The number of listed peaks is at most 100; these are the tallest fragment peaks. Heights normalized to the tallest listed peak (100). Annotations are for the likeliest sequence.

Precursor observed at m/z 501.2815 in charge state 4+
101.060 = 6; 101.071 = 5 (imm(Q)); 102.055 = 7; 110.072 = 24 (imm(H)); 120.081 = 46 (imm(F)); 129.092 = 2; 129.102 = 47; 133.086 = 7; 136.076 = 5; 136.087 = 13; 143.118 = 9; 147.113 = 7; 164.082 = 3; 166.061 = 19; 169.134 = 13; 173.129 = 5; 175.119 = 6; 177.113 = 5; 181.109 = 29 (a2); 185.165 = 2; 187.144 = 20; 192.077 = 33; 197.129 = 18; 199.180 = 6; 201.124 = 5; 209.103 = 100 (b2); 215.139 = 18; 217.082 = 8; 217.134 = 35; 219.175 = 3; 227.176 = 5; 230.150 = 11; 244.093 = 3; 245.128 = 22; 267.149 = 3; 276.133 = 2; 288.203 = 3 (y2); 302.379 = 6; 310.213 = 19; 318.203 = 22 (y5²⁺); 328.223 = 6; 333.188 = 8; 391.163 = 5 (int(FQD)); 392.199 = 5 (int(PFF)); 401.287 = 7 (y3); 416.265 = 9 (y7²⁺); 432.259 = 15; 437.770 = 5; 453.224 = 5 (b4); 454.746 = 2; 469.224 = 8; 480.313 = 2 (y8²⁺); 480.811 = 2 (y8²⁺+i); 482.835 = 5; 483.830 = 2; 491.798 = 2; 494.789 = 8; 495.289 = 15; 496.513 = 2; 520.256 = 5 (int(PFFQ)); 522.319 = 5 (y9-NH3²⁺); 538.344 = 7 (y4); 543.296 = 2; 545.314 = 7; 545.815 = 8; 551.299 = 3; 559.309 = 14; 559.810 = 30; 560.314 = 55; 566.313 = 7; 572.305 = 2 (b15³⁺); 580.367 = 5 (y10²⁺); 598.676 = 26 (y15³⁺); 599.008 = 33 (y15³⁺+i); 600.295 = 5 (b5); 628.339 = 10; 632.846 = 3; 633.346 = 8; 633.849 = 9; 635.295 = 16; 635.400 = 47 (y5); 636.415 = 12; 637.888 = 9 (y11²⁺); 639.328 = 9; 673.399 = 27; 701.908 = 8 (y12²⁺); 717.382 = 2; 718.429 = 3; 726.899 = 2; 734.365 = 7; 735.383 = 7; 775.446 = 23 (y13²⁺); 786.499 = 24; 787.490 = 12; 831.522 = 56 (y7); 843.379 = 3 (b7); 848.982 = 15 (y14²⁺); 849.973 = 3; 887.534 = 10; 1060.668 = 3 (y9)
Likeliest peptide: AHPFFQDVTKPVPHLRL - confident, 99%
Mods: none | Elemental formula: C95H144N26O22 | Calculated mass: 2001.0949 Da | Mass error: +1.0 ppm | Bond coverage: 13 of 16 | Protein match: Cyclin-dependent kinase 2 (CDK2, P24941) | Protein positions: 282-298 | Organism: Homo sapiens

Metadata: Organism of origin: Homo sapiens. Sample details: material: cultured breast cancer cells. Fragmentation type: HCD.